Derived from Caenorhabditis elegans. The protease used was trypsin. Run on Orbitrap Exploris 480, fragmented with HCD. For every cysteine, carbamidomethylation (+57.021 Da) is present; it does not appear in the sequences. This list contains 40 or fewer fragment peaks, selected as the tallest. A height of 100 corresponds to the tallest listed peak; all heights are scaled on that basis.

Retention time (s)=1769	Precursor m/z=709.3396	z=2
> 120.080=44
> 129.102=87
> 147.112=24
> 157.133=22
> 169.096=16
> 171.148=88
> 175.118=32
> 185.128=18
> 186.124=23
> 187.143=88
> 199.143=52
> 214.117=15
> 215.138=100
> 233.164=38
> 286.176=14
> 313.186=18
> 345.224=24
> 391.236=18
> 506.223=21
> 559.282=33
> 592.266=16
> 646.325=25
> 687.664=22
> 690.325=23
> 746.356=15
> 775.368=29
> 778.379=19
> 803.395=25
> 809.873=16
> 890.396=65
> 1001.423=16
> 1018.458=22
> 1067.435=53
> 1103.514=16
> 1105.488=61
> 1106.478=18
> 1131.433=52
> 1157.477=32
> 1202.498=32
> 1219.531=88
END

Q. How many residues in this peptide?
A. 12 amino acid residues.

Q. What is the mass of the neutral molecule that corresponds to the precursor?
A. 1416.665 Da, found by subtracting 1.00728 from the m/z and multiplying the difference by 2.

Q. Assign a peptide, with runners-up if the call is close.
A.
#1 VVNSQDEWDAVR (confidence 0.99)

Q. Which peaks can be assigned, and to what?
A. 175.12 (y1); 345.22 (y3); 646.33 (y5); 775.37 (y6); 890.40 (y7); 1018.46 (y8); 1105.49 (y9); 1219.53 (y10); 199.14 (b2); 313.19 (b3); 1001.42 (y8-NH3); 1202.50 (y10-NH3); 171.15 (a2)

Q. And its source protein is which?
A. C-type lectin domain-containing protein (clec-266, H2KZ07), residues 131 to 142.

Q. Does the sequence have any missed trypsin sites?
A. No, none.

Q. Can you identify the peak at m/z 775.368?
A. At m/z 775.368: y6, corresponding to the last 6 residues (EWDAVR), charge 1+.

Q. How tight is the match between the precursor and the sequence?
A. The error is +0.9 ppm, given a calculated m/z of 709.3390.